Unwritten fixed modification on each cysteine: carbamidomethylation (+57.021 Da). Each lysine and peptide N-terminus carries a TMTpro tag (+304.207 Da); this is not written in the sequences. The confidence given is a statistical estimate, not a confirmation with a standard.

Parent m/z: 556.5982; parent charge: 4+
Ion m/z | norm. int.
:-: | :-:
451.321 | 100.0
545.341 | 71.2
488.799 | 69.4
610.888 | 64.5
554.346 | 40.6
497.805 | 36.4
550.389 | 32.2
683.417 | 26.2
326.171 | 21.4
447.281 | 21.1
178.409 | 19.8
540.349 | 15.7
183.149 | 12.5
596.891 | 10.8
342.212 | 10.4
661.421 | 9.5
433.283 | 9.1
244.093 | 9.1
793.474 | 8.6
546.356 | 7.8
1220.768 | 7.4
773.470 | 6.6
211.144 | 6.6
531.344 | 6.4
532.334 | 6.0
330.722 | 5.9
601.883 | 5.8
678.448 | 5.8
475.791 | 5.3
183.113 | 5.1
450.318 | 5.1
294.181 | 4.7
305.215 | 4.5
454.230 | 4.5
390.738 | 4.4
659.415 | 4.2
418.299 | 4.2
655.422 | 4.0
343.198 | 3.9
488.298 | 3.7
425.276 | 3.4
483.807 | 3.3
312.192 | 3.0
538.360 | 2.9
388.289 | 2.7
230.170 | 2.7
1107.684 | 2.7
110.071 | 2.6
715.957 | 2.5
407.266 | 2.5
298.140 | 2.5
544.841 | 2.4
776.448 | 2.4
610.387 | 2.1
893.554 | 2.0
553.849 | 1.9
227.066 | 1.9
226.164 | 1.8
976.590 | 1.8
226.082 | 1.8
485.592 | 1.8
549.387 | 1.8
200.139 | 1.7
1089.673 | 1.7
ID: LQHPLTILPIDQVK
Match confidence: secure, 99%
PTMs: only the fixed ones
Elemental formula: C91[13C]14H177N21[15N]4O26
Error: -0.5 ppm
Explained intensity: 83%
Backbone bonds with an ion: 13 of 13
From protein: Protein sprouty homolog 4 (SPRY4, Q9C004)
Species: Homo sapiens
Residues whose order the peaks leave open: none
What each peak is:
y1	451.32
b7-H2O^2	545.34
b6-H2O^2	488.80
b8^2	610.89
b7^2	554.35
b6^2	497.81
y2	550.39
b3	683.42
int PID	326.17
b5^2	447.28
int PL-CO	183.15
b3^2	342.21
y3-NH3	661.42
int DQ	244.09
y4	793.47
b2	546.36
b8	1220.77
b11^2	773.47
int PL	211.14
b8-H2O^2	601.88
y3	678.45
int PLT-H2O	294.18
whole tag	305.22
int PIDQ	454.23
b4^2	390.74
b9^2	659.42
b1	418.30
a3	655.42
int PLTI	425.28
int PLT	312.19
int PLTIL	538.36
b7	1107.68
Imm-H	110.07
b10^2	715.96
y4-NH3	776.45
b5	893.55
y1^2	226.16
b6-H2O	976.59
b7-H2O	1089.67

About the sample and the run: Sample from Homo sapiens. HCT116 NP-40 lysates treated 30 min with 1 mM metabolite or water, heated 48-58 °C, soluble fraction pooled, SP3 trypsin/LysC digestion, TMTpro labelling, basic RP fractionation (12 fractions), nanoLC-MS/MS on Orbitrap Fusion Lumos, HCD MS2. Sample details: strain: HCT116; material: cell lysate; extract: soluble fraction after 48-58 °C heat gradient; multiplexed treatments: water control, O-acetyl-ADP-ribose, ADP-ribose, nicotinamide, NAD, AMP (1 mM each). Enzyme used for proteolysis: trypsin. Instrument: Orbitrap Fusion Lumos; fragmentation: HCD.